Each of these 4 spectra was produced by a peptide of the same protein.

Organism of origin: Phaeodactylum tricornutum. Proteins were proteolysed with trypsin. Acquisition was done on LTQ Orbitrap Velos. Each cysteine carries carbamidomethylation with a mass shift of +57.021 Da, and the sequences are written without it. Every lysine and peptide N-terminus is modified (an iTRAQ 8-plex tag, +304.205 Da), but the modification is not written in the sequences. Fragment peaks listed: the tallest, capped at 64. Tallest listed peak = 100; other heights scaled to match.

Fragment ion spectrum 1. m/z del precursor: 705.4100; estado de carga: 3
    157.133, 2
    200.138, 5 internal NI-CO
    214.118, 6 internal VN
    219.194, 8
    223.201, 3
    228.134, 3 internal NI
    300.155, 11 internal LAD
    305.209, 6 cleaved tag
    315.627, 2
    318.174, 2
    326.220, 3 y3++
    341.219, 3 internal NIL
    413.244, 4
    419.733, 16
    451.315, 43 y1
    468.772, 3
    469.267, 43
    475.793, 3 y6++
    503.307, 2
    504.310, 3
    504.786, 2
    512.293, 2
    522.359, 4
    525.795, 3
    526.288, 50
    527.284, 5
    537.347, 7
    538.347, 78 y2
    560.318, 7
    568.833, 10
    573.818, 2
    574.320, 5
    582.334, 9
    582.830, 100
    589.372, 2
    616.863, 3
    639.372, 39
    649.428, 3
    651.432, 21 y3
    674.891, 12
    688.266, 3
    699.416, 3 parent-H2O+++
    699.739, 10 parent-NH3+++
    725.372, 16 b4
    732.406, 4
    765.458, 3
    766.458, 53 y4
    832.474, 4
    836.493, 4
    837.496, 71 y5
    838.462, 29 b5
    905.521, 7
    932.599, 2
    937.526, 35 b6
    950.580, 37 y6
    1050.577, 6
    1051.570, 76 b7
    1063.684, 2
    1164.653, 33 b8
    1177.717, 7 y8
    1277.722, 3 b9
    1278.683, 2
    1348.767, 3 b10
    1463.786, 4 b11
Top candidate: GTFDLVNILADLSK (confidence 99%)

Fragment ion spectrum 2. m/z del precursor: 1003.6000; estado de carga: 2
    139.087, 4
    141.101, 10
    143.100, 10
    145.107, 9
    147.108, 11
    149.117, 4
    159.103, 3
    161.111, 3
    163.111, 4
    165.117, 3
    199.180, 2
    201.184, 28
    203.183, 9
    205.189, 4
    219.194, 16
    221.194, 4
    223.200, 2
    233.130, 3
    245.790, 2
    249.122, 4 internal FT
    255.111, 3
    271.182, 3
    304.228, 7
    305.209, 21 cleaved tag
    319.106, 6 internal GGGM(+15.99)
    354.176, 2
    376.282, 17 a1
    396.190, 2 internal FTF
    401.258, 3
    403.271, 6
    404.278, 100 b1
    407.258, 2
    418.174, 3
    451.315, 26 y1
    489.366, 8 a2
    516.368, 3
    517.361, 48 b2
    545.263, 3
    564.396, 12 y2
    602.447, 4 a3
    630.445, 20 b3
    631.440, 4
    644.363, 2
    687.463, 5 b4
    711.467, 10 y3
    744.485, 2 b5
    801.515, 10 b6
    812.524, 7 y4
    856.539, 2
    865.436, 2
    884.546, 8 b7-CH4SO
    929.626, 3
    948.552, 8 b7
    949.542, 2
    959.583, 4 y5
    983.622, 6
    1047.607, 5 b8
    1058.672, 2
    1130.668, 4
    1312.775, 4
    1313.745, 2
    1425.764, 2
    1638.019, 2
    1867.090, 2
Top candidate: VIIGGGM(+15.99)VFTFLK (confidence 99%)

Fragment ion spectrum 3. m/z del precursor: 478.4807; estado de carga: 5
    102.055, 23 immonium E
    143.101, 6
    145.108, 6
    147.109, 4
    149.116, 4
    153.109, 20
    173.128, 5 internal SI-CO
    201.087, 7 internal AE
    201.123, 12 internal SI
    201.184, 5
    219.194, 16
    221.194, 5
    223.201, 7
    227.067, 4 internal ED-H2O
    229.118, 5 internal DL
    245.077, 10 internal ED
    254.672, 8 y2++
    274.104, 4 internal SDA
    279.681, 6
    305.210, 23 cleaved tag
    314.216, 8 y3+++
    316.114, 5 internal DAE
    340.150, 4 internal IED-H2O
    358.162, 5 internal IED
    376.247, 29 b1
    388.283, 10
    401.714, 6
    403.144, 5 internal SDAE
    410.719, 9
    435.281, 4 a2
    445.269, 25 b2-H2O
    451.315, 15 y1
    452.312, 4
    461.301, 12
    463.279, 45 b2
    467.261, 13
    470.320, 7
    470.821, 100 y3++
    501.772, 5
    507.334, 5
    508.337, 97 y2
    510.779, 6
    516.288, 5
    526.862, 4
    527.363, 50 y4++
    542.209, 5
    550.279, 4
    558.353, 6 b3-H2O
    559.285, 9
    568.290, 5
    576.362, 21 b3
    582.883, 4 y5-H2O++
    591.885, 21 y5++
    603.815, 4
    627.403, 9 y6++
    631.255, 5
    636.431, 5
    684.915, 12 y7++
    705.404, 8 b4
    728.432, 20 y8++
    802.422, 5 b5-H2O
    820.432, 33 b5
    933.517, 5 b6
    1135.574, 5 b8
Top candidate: ASIEDLSDAELKGK (confidence 99%)

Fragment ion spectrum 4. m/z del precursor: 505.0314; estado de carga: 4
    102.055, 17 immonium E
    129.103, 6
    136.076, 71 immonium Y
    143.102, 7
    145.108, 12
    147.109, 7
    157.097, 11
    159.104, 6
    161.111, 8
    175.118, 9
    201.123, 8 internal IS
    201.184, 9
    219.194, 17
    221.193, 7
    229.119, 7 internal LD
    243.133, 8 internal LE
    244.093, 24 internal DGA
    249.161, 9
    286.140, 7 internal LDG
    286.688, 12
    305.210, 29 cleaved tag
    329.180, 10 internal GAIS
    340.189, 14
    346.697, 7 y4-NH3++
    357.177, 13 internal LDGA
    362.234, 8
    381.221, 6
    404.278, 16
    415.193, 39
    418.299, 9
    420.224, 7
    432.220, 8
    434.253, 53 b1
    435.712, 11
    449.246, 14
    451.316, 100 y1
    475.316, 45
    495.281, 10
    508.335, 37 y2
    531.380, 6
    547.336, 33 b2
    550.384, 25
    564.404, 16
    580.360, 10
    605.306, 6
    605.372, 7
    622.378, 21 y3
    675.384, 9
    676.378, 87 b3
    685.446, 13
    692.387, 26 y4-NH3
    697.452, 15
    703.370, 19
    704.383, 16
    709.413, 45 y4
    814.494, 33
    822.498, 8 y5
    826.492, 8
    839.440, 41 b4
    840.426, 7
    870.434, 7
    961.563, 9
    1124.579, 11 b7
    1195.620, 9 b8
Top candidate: ELEYLDGAISNGK (confidence 99%)

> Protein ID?
Phosphoglycerate kinase (PGK1, Q9M7P7).

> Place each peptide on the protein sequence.
ASIEDLSDAELKGK (44-57), ELEYLDGAISNGK (218-230), VIIGGGMVFTFLK (259-271), GTFDLVNILADLSK (374-387).

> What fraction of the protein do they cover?
54 of 441 residues; coverage 12%.